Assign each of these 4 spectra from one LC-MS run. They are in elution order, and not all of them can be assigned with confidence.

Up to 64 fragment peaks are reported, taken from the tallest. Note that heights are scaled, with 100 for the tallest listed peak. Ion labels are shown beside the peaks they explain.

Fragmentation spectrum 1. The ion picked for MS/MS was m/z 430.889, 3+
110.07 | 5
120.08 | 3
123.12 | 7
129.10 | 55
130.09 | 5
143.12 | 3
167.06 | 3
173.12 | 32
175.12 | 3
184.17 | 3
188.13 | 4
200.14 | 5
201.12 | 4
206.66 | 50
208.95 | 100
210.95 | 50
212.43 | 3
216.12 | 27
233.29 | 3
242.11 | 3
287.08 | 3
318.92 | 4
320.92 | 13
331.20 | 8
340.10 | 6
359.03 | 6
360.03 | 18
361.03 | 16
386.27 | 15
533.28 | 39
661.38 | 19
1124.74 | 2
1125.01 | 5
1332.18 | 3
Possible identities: no confident match

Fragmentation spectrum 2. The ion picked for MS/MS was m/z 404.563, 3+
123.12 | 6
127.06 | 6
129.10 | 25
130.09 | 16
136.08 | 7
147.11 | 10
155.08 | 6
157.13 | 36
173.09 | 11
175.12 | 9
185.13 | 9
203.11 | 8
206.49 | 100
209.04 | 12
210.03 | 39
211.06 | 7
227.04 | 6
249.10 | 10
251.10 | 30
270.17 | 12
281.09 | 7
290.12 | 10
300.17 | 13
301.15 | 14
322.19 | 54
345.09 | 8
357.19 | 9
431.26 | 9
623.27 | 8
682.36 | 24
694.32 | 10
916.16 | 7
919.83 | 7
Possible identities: no peptide assigned

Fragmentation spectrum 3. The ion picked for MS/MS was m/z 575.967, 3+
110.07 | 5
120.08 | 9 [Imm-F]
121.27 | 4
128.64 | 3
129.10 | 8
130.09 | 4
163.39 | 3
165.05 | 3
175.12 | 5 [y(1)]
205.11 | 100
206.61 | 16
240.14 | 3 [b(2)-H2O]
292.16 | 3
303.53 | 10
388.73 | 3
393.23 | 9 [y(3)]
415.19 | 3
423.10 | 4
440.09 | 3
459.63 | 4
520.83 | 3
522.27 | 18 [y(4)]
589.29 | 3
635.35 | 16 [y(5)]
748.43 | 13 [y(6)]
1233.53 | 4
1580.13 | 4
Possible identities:
  EKGFESTAQLIEFAR: high, 90%
PTMs: none
Backbone bonds with an ion: 5 of 14

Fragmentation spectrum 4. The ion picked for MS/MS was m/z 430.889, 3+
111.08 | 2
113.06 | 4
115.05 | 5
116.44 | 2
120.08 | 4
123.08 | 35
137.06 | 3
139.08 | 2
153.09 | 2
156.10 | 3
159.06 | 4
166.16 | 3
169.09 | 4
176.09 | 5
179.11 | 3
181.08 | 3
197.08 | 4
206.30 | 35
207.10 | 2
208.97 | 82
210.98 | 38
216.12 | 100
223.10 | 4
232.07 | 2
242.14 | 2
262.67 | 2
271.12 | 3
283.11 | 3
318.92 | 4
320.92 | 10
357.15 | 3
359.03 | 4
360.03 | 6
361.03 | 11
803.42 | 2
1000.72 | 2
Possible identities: not identified

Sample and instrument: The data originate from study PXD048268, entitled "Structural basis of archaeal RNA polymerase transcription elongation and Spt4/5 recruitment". Biological source: Pyrococcus furiosus. The proteins underwent trypsin digestion. Note that the instrument was Q Exactive HF.